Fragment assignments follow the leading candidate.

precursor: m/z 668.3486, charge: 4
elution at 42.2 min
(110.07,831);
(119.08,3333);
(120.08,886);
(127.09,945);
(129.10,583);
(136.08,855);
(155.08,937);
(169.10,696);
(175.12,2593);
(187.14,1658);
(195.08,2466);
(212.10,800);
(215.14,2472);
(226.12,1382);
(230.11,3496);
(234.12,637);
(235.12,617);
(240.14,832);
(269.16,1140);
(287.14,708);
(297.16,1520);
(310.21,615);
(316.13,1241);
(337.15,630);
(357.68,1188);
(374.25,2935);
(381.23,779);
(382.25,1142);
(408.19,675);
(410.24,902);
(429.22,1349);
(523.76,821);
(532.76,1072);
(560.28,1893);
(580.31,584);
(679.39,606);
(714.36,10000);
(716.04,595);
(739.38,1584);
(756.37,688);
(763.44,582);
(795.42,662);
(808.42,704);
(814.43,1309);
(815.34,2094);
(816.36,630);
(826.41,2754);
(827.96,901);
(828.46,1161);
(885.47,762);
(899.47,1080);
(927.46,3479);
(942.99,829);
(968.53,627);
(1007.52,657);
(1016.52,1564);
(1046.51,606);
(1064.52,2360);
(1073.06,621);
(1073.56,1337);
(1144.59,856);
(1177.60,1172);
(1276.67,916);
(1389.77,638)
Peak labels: 175.12 [y1 +R]; 374.25 [y3 +AK]; 739.38 [y6 +SYD]; 826.41 [y7 +S]; 927.46 [y8 +T]; 1064.52 [y9 +H]; 532.76 [y9²⁺]; 1177.60 [y10 +L]; 1276.67 [y11 +V]; 1389.77 [y12 +L]; 827.96 [y14²⁺ +HK]; 885.47 [y15²⁺ +D]; 942.99 [y16²⁺ +D]; 1016.52 [y17²⁺ +F]; 1073.06 [y18²⁺ +L]; 795.42 [y21³⁺ +PAA]; 814.43 [y22³⁺ +G]; 230.11 [b2 +TQ]; 287.14 [b3 +G]; 1046.51 [y9-H2O]; 523.76 [y9-H2O²⁺]; 1007.52 [y17-H2O²⁺]; 212.10 [b2-H2O]; 127.09 [int(GP-CO)]; 155.08 [int(GP)]; 169.10 [int(PA)]; 226.12 [int(GPA)]; 240.14 [int(PAA)]; 297.16 [int(GPAA)]; 110.07 [immonium H]; 120.08 [immonium F]; 136.08 [immonium Y]; 828.46 [y14²⁺+i]; 1073.56 [y18²⁺+i]
Call: TQGPAALFDDHKLVLHTSSYDAKR
ID confidence: 0.99
Close rivals: none
Modified residues: none | Molecular formula: C118H184N34O37 | Monoisotopic mass: 2669.3562 Da | Precursor mass error: +3.4 ppm | Cleavages seen: 16 of 23 | Organism: Homo sapiens | Precursor neutral mass: 2669.365 Da

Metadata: In terms of species, the sample is from Homo sapiens. The protease here was trypsin. Dissociation method: HCD.